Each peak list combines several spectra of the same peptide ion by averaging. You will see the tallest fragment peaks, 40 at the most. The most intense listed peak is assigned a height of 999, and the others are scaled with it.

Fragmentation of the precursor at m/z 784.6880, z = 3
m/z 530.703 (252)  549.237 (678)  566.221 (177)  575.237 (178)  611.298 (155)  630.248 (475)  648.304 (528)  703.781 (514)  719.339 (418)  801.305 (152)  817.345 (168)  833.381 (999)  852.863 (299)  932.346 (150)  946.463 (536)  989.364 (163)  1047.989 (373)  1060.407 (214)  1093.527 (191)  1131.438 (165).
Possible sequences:
#1 FN(deam)HASADGMGAAQFINAVGDMAR [99%]
Theoretical neutral mass: 2351.0423 Da
Explained intensity: 92%
Bonds covered: 11 of 22
Order not shown by the fragments: F1-G8, G19-R23
Peak identities: {"b11++": 530.703, "y5": 549.237, "b12++": 566.221, "y11++": 611.298, "b13++": 630.248, "y6": 648.304, "b14++": 703.781, "y7": 719.339, "b8": 801.305, "b16++": 817.345, "y8": 833.381, "b17++": 852.863, "b9": 932.346, "y9": 946.463, "b10": 989.364, "b11": 1060.407, "y10": 1093.527, "b12": 1131.438}

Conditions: The sample analysed here came from Zea mays. Ions fragmented via CID.